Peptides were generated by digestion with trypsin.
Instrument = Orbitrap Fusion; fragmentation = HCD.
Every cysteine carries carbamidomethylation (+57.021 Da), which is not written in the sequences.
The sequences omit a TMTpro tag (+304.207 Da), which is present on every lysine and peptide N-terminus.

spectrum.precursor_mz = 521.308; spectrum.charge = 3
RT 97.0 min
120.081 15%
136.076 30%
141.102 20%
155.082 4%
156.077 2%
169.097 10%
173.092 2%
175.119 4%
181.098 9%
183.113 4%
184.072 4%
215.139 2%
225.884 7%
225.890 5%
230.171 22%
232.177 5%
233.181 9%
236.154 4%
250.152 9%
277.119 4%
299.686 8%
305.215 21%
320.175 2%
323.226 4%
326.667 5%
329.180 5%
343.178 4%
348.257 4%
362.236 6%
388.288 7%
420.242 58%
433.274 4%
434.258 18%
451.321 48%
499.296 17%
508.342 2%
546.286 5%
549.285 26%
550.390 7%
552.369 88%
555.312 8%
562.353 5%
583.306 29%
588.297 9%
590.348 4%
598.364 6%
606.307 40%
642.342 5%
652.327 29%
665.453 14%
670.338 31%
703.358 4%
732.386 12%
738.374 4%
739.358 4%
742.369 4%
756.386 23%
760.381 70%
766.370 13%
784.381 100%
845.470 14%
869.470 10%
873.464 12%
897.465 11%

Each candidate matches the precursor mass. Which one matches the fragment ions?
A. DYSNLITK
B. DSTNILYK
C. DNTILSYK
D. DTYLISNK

A: DYSNLITK. Count the b and y ions that match: 8 for A, 2 for B, 2 for C and 2 for D.

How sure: 0.99
Matched peaks:
136.076  imm Y
215.139  internal-IT
305.215  tag ion
420.242  b_1
451.321  y_1
552.369  y_2
555.312  a_2
583.306  b_2
642.342  a_3
652.327  b_3-H2O
665.453  y_3
670.338  b_3
756.386  a_4
766.370  b_4-H2O
784.381  b_4
869.470  a_5
897.465  b_5